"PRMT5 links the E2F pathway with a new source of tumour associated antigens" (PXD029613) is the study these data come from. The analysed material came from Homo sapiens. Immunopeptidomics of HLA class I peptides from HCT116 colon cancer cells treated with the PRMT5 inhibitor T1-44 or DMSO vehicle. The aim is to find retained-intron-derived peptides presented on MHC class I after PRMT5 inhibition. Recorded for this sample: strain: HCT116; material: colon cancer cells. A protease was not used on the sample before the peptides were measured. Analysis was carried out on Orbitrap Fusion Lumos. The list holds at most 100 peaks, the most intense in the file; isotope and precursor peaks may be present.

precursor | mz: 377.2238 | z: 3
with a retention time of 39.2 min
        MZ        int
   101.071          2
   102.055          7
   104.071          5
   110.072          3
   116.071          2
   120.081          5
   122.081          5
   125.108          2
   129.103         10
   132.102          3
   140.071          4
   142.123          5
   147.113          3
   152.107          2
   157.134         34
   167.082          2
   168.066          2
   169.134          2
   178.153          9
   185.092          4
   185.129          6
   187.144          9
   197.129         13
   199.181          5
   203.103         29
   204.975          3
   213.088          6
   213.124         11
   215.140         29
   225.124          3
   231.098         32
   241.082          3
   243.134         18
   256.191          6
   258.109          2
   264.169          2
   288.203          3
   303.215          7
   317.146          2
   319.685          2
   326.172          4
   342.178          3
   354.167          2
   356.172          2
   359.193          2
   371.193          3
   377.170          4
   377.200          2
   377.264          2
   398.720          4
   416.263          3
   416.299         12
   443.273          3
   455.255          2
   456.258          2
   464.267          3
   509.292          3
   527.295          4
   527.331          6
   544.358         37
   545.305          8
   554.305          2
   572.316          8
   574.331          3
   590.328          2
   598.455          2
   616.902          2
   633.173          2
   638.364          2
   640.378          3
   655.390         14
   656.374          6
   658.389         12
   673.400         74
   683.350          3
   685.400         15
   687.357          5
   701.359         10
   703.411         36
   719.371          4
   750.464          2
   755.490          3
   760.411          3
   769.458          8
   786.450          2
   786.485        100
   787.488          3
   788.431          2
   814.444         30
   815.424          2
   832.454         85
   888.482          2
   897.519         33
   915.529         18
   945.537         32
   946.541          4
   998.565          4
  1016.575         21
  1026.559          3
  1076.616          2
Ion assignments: 147.11 (y1); 303.22 (y2); 416.30 (y3); 544.36 (y4); 673.40 (y5); 786.49 (y6); 915.53 (y7); 1016.58 (y8); 215.14 (b2); 129.10 (y1-H2O); 527.33 (y4-NH3); 264.17 (y4-NH3++); 655.39 (y5-H2O); 656.37 (y5-NH3); 769.46 (y6-NH3); 897.52 (y7-H2O); 998.57 (y8-H2O); 197.13 (b2-H2O); 326.17 (b3-H2O); 187.14 (a2); 203.10 (internal TE-CO); 213.09 (internal TE-H2O); 225.12 (internal EL-H2O); 231.10 (internal TE); 243.13 (internal EL); 258.11 (internal EQ); 371.19 (internal LEQ); 527.30 (internal EQLR); 101.07 (imm. Q); 102.06 (imm. E); 787.49 (y6 isotope)
Assignment: LTELEQLRK 99%
PTMs: none
Molecular formula: C49H88N14O16
Calculated mass: 1128.6503 Da
Precursor error: -0.6 ppm
Backbone bonds with an ion: 8 of 8
Source protein: Nucleoprotein TPR (TPR, P12270)
Position in protein: 587-595
Neutral mass: 1128.650 Da
Residues whose order the peaks leave open: none